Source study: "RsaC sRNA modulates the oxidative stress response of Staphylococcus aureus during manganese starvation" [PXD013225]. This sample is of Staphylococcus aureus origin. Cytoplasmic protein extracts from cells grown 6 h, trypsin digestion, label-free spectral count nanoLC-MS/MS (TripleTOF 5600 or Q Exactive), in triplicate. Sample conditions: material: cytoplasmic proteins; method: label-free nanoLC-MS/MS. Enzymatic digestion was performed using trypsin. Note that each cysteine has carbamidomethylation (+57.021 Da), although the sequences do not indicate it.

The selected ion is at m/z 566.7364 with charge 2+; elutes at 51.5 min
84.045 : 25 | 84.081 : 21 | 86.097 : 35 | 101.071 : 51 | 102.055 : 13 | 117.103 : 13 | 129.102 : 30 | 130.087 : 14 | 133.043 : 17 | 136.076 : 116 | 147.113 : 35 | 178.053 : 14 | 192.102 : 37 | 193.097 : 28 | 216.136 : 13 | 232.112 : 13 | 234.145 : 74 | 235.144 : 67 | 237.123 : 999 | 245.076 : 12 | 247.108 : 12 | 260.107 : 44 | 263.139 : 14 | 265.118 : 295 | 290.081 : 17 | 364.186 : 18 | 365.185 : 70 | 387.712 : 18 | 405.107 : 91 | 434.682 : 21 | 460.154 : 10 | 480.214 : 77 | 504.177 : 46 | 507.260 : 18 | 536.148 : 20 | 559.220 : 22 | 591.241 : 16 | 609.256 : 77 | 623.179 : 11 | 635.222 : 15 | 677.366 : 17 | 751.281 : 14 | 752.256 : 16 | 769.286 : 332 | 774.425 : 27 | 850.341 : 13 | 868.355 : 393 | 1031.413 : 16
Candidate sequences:
1. TYVCEDMSK [99%]
Mass error: +0.5 ppm | Explained intensity: 91% | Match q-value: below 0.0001 | Order taken from the database: none
Ions assigned:
| m/z | ion |
|---|---|
| 147.113 | y(1) |
| 234.145 | y(2) |
| 365.185 | y(3) |
| 480.214 | y(4) |
| 609.256 | y(5) |
| 769.286 | y(6) |
| 868.355 | y(7) |
| 434.682 | y(7)²⁺ |
| 1031.413 | y(8) |
| 265.118 | b(2) |
| 364.186 | b(3) |
| 129.102 | y(1)-H2O |
| 130.087 | y(1)-NH3 |
| 216.136 | y(2)-H2O |
| 591.241 | y(5)-H2O |
| 751.281 | y(6)-H2O |
| 752.256 | y(6)-NH3 |
| 850.341 | y(7)-H2O |
| 247.108 | b(2)-H2O |
| 237.123 | a(2) |
| 232.112 | int VC-CO |
| 235.144 | int YV-CO |
| 245.076 | int ED |
| 260.107 | int VC |
| 263.139 | int YV |
| 290.081 | int CE |
| 405.107 | int CED |
| 504.177 | int VCED |
| 536.148 | int CEDM |
| 84.045 | imm. E-H2O |
| 84.081 | imm. K-NH3 |
| 102.055 | imm. E |
| 133.043 | imm. C(cam) |
| 136.076 | imm. Y |